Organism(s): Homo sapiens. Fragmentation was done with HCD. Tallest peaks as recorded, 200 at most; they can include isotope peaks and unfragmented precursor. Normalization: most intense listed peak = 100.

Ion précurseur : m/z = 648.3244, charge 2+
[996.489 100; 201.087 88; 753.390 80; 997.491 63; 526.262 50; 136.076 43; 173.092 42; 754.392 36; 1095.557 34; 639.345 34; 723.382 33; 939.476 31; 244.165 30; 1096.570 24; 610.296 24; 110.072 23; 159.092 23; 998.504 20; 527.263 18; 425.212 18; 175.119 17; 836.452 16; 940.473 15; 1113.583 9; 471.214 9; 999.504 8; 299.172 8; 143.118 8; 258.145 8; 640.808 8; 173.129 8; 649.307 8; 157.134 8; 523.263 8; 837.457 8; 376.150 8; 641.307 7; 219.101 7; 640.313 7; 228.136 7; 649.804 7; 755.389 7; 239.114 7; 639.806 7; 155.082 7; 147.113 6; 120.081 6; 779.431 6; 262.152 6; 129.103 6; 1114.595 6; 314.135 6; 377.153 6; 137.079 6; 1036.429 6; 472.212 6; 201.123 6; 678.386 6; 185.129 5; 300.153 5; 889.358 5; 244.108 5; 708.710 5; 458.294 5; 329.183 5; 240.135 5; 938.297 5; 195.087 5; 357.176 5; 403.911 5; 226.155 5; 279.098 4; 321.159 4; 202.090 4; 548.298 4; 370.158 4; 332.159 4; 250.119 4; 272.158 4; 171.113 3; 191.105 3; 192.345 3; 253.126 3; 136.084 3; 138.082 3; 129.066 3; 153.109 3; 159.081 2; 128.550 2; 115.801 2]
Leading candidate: AEVGWNLTYSR
Assignment confidence: 99%
Runners-up: none close
PTMs: none
Calculated monoisotopic mass: 1294.6306 Da
Backbone bonds with an ion: 9 of 10
Species: Homo sapiens
Order not shown by the fragments: A1-E2
Fragment ions:
175.119 → y1
262.152 → y2
425.212 → y3
526.262 → y4
639.345 → y5
753.390 → y6
939.476 → y7
996.489 → y8
1095.557 → y9
201.087 → b2
300.153 → b3
357.176 → b4
173.092 → a2
272.158 → a3
329.183 → a4
639.806 → prec-NH3++
228.136 → int(NL)
244.108 → int(GW)
136.076 → immonium Y
159.092 → immonium W
137.079 → immonium Y M+1
202.090 → b2 M+1
527.263 → y4 M+1
640.313 → prec-NH3++ M+1
754.392 → y6 M+1
755.389 → y6 M+2
940.473 → y7 M+1
997.491 → y8 M+1